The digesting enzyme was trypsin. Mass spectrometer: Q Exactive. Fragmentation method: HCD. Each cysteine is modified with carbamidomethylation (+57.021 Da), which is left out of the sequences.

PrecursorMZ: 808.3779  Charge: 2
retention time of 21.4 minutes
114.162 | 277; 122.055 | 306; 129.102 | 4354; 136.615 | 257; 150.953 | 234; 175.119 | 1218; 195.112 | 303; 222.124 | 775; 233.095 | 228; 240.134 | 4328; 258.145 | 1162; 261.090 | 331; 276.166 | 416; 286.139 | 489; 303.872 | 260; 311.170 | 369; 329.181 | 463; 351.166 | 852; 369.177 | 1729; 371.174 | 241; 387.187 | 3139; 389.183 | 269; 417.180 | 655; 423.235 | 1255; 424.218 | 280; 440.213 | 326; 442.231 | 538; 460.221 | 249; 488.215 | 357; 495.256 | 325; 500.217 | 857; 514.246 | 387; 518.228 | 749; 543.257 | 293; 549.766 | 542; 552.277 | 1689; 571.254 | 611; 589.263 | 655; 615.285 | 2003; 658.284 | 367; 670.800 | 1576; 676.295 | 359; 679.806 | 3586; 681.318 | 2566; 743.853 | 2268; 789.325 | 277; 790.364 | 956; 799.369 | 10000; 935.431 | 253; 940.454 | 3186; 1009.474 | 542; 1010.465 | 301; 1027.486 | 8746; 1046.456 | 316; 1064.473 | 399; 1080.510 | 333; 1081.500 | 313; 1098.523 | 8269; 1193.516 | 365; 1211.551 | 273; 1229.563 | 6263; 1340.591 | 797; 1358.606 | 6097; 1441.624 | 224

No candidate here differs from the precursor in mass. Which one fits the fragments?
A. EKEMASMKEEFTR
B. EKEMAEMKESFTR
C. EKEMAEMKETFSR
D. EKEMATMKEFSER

A. Matched b and y ions stand at 26 for A, 20 for B, 15 for C and 15 for D.

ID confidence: 99%
Fragment matches: 175.119 is y(1), 233.095 is int. EM-CO, 240.134 is b(2)-H2O, 258.145 is b(2), 261.090 is int. EM, 276.166 is y(2), 369.177 is b(3)-H2O, 371.174 is int. KEM-H2O, 387.187 is b(3), 389.183 is int. KEM, 423.235 is y(3), 460.221 is int. KEMA, 500.217 is b(4)-H2O, 514.246 is y(8)^2+, 518.228 is b(4), 549.766 is y(9)^2+, 552.277 is y(4), 571.254 is b(5)-H2O, 589.263 is b(5), 615.285 is y(10)^2+, 658.284 is b(6)-H2O, 670.800 is b(11)^2+, 676.295 is b(6), 679.806 is y(11)^2+, 681.318 is y(5), 743.853 is y(12)^2+, 789.325 is b(7)-H2O, 799.369 is parent-H2O^2+, 935.431 is b(8), 940.454 is y(7), 1009.474 is y(8)-H2O, 1010.465 is y(8)-NH3, 1027.486 is y(8), 1046.456 is b(9)-H2O, 1064.473 is b(9), 1080.510 is y(9)-H2O, 1081.500 is y(9)-NH3, 1098.523 is y(9), 1193.516 is b(10), 1211.551 is y(10)-H2O, 1229.563 is y(10), 1340.591 is b(11), 1358.606 is y(11), 1441.624 is b(12)